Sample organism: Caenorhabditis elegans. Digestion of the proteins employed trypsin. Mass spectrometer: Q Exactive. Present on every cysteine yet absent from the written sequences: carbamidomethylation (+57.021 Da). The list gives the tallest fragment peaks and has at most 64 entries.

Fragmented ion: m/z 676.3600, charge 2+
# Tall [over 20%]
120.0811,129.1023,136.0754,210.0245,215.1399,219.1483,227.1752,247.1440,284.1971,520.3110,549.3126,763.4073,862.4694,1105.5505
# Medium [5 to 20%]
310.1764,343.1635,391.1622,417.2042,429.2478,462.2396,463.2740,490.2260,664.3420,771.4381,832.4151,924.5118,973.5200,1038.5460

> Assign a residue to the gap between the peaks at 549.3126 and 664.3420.
The gap equals 115.0294 and corresponds to aspartate (D), which has a residue mass of 115.0269.

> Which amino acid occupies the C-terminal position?
R = arginine.

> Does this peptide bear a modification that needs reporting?
No modifications to list.

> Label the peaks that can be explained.
imm(F) (120.0811), y6 (763.4073), a2 (219.1483), y7 (862.4694), y4 (549.3126), b2 (247.1440), y9 (1105.5505), y5 (664.3420), y8-NH3 (973.5200), int FDQ (391.1622), b4 (490.2260)

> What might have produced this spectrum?
1) VFDQVVDFLNR (good)